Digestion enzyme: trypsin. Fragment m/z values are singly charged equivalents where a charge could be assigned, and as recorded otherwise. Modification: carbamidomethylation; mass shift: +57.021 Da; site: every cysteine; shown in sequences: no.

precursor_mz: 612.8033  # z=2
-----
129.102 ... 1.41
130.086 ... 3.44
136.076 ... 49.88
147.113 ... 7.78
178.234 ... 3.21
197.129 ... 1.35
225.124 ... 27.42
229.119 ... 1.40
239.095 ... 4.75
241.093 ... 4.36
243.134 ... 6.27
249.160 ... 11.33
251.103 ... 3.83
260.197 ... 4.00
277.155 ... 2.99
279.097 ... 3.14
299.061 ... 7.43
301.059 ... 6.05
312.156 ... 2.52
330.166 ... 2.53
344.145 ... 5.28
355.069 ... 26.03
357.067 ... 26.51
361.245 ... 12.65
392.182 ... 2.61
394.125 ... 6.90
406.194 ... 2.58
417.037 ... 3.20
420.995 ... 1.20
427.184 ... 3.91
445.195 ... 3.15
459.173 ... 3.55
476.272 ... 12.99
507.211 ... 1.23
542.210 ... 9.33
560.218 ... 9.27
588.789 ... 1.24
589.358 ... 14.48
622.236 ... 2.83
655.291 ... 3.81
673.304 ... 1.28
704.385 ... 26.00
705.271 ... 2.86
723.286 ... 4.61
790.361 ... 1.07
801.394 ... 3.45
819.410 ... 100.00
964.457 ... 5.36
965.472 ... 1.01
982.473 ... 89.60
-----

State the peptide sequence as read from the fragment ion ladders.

The precursor at m/z 612.8033, charge 2+, has a neutral mass of 1223.592 Da.

y ladder, read from the C-terminal end, beginning with water plus a proton (19.018):
y1 147.113: +128.095 = K
y2 260.197: +113.084 = L/I
y3 361.245: +101.048 = T
y4 476.272: +115.027 = D
y5 589.358: +113.086 = L/I
y6 704.385: +115.027 = D
y7 819.410: +115.025 = D
y8 982.473: +163.063 = Y
MH+ - last y ion: 242.13 = maybe E + L/I, or K + N; order not shown

Stepping through the b ions from the N-terminus, beginning from a proton (1.007):
b2 243.134: +242.127 = maybe E + L/I, or K + N; order not shown
b3 406.194: +163.060 = Y

The steps fix [242.127]YDDLDTLK, where a mass stands for residues that they leave open. Mass does not tell L from I, so L stands for either.

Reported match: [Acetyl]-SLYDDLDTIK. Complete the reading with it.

[Acetyl]-SL weighs 242.127, for the gap of 242.127.
The peptide's calculated mass is 1223.592 Da.

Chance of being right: 0.99
Labelled peaks:
- y1-H2O, 129.102
- y1-NH3, 130.086
- Y immonium, 136.076
- y1, 147.113
- b2-H2O, 225.124
- DL internal, 229.119
- b2, 243.134
- LY-CO internal, 249.160
- YD-CO internal, 251.103
- y2, 260.197
- LY internal, 277.155
- YD internal, 279.097
- LDT-H2O internal, 312.156
- LDT internal, 330.166
- DDL internal, 344.145
- y3, 361.245
- LYD internal, 392.182
- YDD internal, 394.125
- b3, 406.194
- DLDT internal, 445.195
- DDLD internal, 459.173
- y4, 476.272
- LYDD internal, 507.211
- y5, 589.358
- y6, 704.385
- y7-H2O, 801.394
- y7, 819.410
- y8-H2O, 964.457
- y8, 982.473